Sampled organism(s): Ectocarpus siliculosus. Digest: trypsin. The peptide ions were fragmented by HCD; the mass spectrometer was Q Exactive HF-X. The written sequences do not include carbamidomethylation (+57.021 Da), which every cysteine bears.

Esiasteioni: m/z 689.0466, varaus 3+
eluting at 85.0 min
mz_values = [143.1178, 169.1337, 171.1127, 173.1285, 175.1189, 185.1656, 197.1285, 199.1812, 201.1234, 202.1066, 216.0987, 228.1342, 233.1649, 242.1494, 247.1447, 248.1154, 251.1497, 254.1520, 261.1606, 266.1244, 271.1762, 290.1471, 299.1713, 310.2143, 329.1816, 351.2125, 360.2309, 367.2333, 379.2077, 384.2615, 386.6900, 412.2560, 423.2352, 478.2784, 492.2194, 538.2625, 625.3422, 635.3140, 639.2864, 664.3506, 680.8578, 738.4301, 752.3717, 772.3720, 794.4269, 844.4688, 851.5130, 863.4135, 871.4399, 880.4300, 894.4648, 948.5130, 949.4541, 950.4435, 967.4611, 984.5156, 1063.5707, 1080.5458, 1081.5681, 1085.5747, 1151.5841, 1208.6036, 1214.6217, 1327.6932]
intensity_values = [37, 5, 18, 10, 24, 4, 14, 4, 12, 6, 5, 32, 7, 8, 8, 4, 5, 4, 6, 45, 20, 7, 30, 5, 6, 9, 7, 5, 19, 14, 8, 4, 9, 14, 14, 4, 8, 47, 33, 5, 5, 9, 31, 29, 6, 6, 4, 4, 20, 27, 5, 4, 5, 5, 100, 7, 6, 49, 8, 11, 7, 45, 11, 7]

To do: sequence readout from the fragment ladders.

For precursor m/z 689.0466 and charge 3+: neutral mass 2064.118 Da.

Start at 19.018 (water plus a proton) and follow the y series from the C-terminus:
y1 175.1189: +156.1011 = R
y3 423.2352: +248.1163 = a gap that may be F + T (this step gives no order)
y4 538.2625: +115.0273 = D
y5 635.3140: +97.0515 = P
y6 772.3720: +137.0580 = H
y7 871.4399: +99.0679 = V
y8 984.5156: +113.0757 = L/I
y9 1085.5747: +101.0591 = T
y10 1214.6217: +129.0470 = E
y11 1327.6932: +113.0715 = L/I
Delta (MH+ - last y): 737.43 = a stretch that the mass alone does not identify

b ladder, starting at 1.007 for a proton, read from the N-terminus:
b 266.1244: +265.1171 = a gap that may be H + Q (this step gives no order)
b 379.2077: +113.0833 = L/I
b 478.2784: +99.0707 = V
b 625.3422: +147.0638 = F
b 738.4301: +113.0879 = L/I
b 851.5130: +113.0829 = L/I

Partial sequence: [265.1171]LVFLLETLVHPD[248.1163]R. L stands for leucine or isoleucine, which have the same mass.

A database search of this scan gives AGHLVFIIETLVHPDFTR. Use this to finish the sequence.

The gap of 265.1171 is AGH, calculated 265.117.
The gap of 248.1163 is FT, calculated 248.116.
The whole peptide comes to 2064.116 Da, against 2064.118 measured.

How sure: 0.99
Fragment annotation:
| m/z | ion |
|---|---|
| 175.1189 | y(1) |
| 248.1154 | b(3)-H2O |
| 266.1244 | b(3) |
| 351.2125 | a(4) |
| 379.2077 | b(4) |
| 386.6900 | y(6)^2+ |
| 423.2352 | y(3) |
| 478.2784 | b(5) |
| 538.2625 | y(4) |
| 625.3422 | b(6) |
| 635.3140 | y(5) |
| 664.3506 | y(11)^2+ |
| 738.4301 | b(7) |
| 772.3720 | y(6) |
| 794.4269 | y(13)^2+ |
| 851.5130 | b(8) |
| 871.4399 | y(7) |
| 984.5156 | y(8) |
| 1085.5747 | y(9) |
| 1214.6217 | y(10) |
| 1327.6932 | y(11) |